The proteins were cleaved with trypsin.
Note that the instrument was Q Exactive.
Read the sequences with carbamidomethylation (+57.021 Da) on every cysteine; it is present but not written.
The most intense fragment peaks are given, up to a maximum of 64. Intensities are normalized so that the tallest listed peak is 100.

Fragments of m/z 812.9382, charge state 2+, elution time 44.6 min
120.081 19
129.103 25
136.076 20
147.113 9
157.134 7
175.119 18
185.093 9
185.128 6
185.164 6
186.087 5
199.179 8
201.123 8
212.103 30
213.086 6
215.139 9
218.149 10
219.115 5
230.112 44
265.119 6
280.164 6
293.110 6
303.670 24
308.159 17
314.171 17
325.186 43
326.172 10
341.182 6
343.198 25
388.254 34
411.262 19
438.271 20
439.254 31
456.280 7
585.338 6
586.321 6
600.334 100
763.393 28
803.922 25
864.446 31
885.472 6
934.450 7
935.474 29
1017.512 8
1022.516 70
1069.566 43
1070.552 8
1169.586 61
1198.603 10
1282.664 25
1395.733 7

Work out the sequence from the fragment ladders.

In neutral form, the 2+ precursor at m/z 812.9382 has a mass of 1623.862 Da.

y fragments, read from the C-terminus, starting with one water and one proton (19.018):
y1 147.113: +128.095 = K
y2 218.149: +71.036 = A
y4 388.254: +170.105 = a gap that could be A + V, or G + L/I
y6 600.334: +212.080 = a gap that could be D + P
y7 763.393: +163.059 = Y
y8 864.446: +101.053 = T
y9 935.474: +71.028 = A
y10 1022.516: +87.042 = S
y11 1169.586: +147.070 = F
y12 1282.664: +113.078 = L/I
y13 1395.733: +113.069 = L/I
Subtracting the last y ion from MH+: 229.14 = a gap that could be K + T

b series, reading in from the N-terminus, initial value a proton (1.007):
b2 230.112: +229.105 = a gap that could be Q + T
b3 343.198: +113.086 = L/I
b4 456.280: +113.082 = L/I

The steps fix <gap 229.105>LLFSATY<gap 212.080><gap 170.105>AK, where a mass stands for residues that they leave open. Read L as L or I.

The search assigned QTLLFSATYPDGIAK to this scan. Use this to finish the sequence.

Gap 229.105 -> QT (229.106)
Gap 212.080 -> PD (212.080)
Gap 170.105 -> GI (170.106)
Calculated mass 1623.851 Da; observed 1623.862 Da.

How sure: 99%
Assigned peaks: imm. F = 120.081; y1-H2O = 129.103; imm. Y = 136.076; y1 = 147.113; internal-IA-CO = 157.134; internal-IA = 185.128; y2-NH3 = 201.123; b2-H2O = 212.103; b2-NH3 = 213.086; internal-TL = 215.139; y2 = 218.149; b2 = 230.112; internal-TY = 265.119; b3-H2O = 325.186; b3-NH3 = 326.172; b3 = 343.198; y4 = 388.254; b4-H2O = 438.271; b4-NH3 = 439.254; b4 = 456.280; b5-H2O = 585.338; b5-NH3 = 586.321; y6 = 600.334; y7 = 763.393; parent-H2O(2+) = 803.922; y8 = 864.446; y9 = 935.474; y10 = 1022.516; y11 = 1169.586; y12 = 1282.664; y13 = 1395.733